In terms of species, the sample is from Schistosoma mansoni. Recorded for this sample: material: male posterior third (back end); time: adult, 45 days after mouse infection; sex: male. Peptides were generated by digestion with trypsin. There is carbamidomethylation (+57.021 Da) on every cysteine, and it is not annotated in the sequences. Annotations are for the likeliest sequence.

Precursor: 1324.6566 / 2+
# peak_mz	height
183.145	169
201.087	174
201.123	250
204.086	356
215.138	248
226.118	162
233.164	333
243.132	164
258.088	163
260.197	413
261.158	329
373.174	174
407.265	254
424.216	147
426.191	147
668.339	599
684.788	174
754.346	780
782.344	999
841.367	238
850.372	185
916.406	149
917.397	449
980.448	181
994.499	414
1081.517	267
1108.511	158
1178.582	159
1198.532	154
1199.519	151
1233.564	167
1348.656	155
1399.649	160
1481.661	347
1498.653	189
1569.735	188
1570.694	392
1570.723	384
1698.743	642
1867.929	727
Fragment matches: 782.34 = b_9+, 754.35 = a_9+, 1698.74 = b_18+, 260.20 = y_2+, 407.27 = y_3+, 1498.65 = b_16+, 980.45 = b_11+, 373.17 = b_4+, 426.19 = b_5-H2O+
Potential peptides:
* ATEAAGSGHPTSCASLAEIMSVLFLK | high, 90%
Modified residues: only the fixed ones
Molecular formula: C114H186N30O38S2
Mass error: +0.0 ppm
Explained intensity: 32%
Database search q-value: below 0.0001
Neutral mass: 2647.299 Da
Order taken from the database: A1-A4, A5-H9, P10-T11, S12-L16, A17-E18, I19-L23, L25-K26